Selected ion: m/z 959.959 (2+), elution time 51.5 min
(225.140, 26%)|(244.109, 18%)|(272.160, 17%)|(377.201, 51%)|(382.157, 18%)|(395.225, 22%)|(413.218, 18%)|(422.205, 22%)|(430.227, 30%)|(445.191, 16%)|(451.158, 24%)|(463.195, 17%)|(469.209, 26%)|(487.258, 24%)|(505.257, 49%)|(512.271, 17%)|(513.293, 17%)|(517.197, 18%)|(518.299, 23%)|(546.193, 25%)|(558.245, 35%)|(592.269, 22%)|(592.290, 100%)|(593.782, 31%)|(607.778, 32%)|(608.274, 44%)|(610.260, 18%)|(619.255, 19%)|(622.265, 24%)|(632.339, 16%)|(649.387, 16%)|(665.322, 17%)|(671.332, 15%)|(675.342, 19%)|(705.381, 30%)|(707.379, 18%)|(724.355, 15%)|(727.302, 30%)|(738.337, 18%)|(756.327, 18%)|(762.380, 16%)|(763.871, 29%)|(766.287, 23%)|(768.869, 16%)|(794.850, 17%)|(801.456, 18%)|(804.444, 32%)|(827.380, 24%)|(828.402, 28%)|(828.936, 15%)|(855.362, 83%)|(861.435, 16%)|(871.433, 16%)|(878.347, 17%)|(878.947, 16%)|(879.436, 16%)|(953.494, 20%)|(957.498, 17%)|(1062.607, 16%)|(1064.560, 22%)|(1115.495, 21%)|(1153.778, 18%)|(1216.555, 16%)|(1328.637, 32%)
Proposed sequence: FTYGGGGSGAPYVLSQLTGS, probability 90%
PTMs: none
Molecular formula: C86H127N21O29
Theoretical neutral mass: 1917.9109 Da
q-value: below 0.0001
Observed mass: 1917.903 Da
Order taken from the database: F1-G4, G5-S8, G9-A10, P11-Y12, L17-S20
What each peak is:
- y6, 592.29
- b10, 855.36
- y4, 377.20
- y5, 505.26
- y8, 804.44
- SQLT internal, 430.23
- y7, 705.38
- b8, 727.30
- b4, 469.21
- y5-H2O, 487.26
- b7-H2O, 622.27
- y10, 1064.56
- b12, 1115.50
- LTG internal, 272.16

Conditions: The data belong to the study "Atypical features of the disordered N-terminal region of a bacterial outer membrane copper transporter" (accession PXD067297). The biological source of the sample is Caulobacter vibrioides NA1000. Sample details: strain: NA1000; medium: PYE. Peptides were generated by digestion with trypsin. What were the spectra measured on? timsTOF Pro.